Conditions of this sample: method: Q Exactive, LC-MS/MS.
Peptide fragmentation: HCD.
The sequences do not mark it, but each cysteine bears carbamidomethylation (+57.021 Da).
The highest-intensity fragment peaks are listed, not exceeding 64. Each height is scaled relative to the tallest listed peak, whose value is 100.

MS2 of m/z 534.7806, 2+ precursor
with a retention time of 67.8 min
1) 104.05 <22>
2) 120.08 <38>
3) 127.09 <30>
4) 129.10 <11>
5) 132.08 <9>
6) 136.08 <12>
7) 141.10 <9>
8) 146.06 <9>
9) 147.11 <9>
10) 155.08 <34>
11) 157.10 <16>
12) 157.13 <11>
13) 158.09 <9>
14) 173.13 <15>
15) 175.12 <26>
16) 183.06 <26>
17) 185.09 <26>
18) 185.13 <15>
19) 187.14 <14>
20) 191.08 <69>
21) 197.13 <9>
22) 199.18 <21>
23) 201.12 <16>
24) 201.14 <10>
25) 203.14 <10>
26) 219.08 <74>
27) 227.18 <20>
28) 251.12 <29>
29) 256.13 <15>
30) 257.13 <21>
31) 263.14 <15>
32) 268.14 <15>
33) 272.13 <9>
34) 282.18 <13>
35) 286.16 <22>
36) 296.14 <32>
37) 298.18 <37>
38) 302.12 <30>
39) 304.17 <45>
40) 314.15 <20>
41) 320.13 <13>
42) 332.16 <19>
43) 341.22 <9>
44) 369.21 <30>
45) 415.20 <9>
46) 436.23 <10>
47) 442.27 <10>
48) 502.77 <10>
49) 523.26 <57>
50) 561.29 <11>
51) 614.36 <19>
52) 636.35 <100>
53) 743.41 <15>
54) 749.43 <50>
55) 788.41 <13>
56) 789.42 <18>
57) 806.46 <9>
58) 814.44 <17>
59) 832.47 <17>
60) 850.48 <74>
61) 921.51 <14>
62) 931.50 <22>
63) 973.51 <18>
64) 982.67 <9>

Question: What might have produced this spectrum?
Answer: M[+15.9949]ATILSFNR [99%]

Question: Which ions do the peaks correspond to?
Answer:
y1	175.12
y3	436.23
y4	523.26
y5	636.35
y6	749.43
y7	850.48
y8	921.51
b2	219.08
b3	320.13
y1-NH3	158.09
y2-NH3	272.13
y7-H2O	832.47
b2-CH4SO	155.08
b3-CH4SO	256.13
b3-H2O	302.12
b4-CH4SO	369.21
b4-H2O	415.20
a2	191.08
int(LS-CO)	173.13
int(IL-CO)	199.18
int(LS)	201.12
int(IL)	227.18
M immonium	104.05
F immonium	120.08

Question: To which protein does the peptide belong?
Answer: Aldo-keto reductase family 1 member B10 (AKR1B10, O60218), residues 286 to 294; number of other genes with the same peptide: 1.

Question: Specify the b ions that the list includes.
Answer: b2 and b3.

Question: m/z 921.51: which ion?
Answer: The signal at m/z 921.51 is annotated y8: the last 8 residues (ATILSFNR), charge 1+.